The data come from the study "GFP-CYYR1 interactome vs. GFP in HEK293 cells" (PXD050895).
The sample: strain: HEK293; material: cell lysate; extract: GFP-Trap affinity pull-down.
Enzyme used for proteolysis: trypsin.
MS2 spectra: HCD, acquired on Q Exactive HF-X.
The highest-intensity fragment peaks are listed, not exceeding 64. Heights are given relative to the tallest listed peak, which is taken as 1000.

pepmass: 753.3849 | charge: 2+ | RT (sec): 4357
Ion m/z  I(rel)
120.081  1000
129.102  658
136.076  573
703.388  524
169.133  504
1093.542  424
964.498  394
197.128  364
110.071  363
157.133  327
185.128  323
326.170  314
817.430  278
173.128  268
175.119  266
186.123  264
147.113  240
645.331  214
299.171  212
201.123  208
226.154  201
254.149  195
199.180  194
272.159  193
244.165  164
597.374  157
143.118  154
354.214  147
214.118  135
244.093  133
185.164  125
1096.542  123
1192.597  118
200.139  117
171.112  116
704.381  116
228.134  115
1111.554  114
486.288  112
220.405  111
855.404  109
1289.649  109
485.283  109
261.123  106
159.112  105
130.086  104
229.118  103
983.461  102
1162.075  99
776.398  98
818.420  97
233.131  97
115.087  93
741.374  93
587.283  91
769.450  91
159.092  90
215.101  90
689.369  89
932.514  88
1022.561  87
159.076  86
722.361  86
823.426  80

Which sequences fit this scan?
ICPVEFNPNFVAR [0.99]

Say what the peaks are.
175.12: y1 +R
703.39: y6
817.43: y7 +N
964.50: y8 +F
1093.54: y9 +E
1192.60: y10 +V
1289.65: y11 +P
645.33: y11 2+
326.17: internal PVE
587.28: internal PVEFN
120.08: imm F